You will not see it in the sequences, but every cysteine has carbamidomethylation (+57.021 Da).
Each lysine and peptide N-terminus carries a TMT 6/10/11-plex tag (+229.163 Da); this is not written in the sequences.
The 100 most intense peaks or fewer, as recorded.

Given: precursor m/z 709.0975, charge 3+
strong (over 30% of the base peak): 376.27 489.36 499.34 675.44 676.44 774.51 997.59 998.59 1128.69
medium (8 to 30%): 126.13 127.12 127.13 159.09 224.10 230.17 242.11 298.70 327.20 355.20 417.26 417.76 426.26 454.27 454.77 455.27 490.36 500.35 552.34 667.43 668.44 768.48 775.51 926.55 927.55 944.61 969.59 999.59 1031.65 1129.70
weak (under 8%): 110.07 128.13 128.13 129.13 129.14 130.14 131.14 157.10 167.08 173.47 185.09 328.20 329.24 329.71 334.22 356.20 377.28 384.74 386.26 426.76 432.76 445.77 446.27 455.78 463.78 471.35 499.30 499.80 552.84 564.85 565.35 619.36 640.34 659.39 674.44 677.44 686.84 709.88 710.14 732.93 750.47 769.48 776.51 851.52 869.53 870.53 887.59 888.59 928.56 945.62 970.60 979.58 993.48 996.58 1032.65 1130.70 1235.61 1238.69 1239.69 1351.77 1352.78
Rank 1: VGLPATTGAPSGLVWLK [99%]
Modified residues: only the fixed ones; Molecular formula: C94[13C]8H167N21[15N]2O25; Theoretical neutral mass: 2124.2713 Da; Precursor mass error: -0.3 ppm; Explained intensity: 81%; Cleavages seen: 15 of 16; Source protein: Asl1-like glycosyl hydrolase catalytic domain-containing protein (CTHT_0064700, G0SG17); Position in protein: 151-167; Taxon: Chaetomium thermophilum
Ion assignments: 675.44 (y3+), 997.59 (b9+), 376.27 (y1+), 489.36 (y2+), 499.34 (b3+), 774.51 (y4+), 998.59 (b9+ M+1), 1128.69 (y8+), 676.44 (y3+ M+1), 667.43 (b5+), 926.55 (b8+), 355.20 (int. PSGL), 1129.70 (y8+ M+1), 242.11 (int. PSG), 969.59 (a9+), 775.51 (y4+ M+1), 224.10 (int. PSG-H2O), 768.48 (b6+), 490.36 (y2+ M+1), 454.27 (int. PSGLV), 500.35 (b3+ M+1), 927.55 (b8+ M+1), 230.17 (whole tag), 127.13 (reporter), 999.59 (b9+ M+2), 944.61 (y6+), 668.44 (b5+ M+1), 159.09 (imm(W)), 1031.65 (y7+), 127.12 (reporter), 126.13 (reporter), 1238.69 (b12+), 128.13 (reporter), 185.09 (int. PS), 128.13 (reporter), 377.28 (y1+ M+1), 869.53 (b7+), 970.60 (a9+ M+1), 471.35 (a3+), 386.26 (b2+), 1130.70 (y8+ M+2), 129.13 (reporter), 887.59 (y5+), 677.44 (y3+ M+2), 564.85 (y8++), 167.08 (int. PS-H2O), 1239.69 (b12+ M+1), 769.48 (b6+ M+1), 750.47 (b6-H2O+), 1351.77 (b13+), 945.62 (y6+ M+1), 1032.65 (y7+ M+1), 928.56 (b8+ M+2), 640.34 (int. PSGLVW), 129.14 (reporter), 565.35 (y8++ M+1), 1352.78 (b13+ M+1), 329.71 (y3-NH3++), 157.10 (int. PS-CO), 776.51 (y4+ M+2), 851.52 (b7-H2O+), 870.53 (b7+ M+1), 888.59 (y5+ M+1), 329.24 (b1+), 131.14 (reporter), 979.58 (b9-H2O+), 356.20 (int. PSGL M+1), 130.14 (reporter)

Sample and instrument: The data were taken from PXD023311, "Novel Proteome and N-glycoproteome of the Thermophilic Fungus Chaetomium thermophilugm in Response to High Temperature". The sample derives from Thermochaetoides thermophila. Enzymatic digestion was performed using trypsin. Instrument = Q Exactive Plus; fragmentation = HCD.